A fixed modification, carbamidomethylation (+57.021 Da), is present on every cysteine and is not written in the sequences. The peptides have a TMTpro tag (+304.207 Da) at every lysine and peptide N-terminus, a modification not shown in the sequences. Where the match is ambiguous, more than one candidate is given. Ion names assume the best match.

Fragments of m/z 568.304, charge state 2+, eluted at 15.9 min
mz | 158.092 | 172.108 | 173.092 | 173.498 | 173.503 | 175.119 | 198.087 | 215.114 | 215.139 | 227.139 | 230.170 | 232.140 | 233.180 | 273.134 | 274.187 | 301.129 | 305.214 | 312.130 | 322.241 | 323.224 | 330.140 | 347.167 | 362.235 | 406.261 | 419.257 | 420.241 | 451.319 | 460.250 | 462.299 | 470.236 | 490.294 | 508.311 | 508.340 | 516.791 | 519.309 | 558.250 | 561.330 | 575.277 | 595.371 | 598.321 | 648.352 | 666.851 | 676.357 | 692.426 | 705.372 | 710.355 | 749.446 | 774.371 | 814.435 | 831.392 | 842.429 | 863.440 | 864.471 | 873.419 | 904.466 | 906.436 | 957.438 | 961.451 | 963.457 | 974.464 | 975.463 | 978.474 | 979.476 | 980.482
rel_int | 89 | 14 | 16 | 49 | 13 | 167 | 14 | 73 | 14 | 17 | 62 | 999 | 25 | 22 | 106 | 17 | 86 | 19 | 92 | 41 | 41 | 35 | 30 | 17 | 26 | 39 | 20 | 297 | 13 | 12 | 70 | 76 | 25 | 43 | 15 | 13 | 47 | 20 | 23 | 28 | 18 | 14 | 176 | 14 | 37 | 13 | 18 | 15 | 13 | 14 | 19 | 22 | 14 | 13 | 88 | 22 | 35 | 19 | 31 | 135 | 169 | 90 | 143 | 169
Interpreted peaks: 175.119 = y1 +R | 232.140 = y2 +G | 347.167 = y3 +D | 460.250 = y4 +L | 575.277 = y5 +D | 774.371 = y8 +GAA | 362.235 = b1 +G | 419.257 = b2 +G | 490.294 = b3 +A | 561.330 = b4 +A | 676.357 = b5 +D | 904.466 = b7 +LD | 158.092 = y1-17 | 215.114 = y2-17 | 330.140 = y3-17 | 558.250 = y5-17 | 462.299 = a3 | 305.214 = tag ion
Candidate peptides: {"GGAADLDGR": "high, 99%"}
PTMs: only the fixed ones; Chemical formula: C40[13C]7H79N13[15N]2O17; Calculated monoisotopic mass: 1134.5954 Da; Explained intensity: 55%; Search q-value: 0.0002; Protein match: InaD-like protein (Patj, F1MAD2); Measured neutral mass: 1134.593 Da

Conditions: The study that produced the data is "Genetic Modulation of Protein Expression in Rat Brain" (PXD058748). The analysed material came from Rattus norvegicus. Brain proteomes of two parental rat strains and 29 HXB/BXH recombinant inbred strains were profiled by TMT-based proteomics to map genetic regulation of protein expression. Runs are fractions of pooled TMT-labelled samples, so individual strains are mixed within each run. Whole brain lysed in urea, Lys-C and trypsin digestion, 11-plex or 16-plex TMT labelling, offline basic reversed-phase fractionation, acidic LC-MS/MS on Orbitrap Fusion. Recorded for this sample: material: whole brain. The digesting enzyme was trypsin. MS2 spectra: HCD, acquired on Orbitrap Fusion.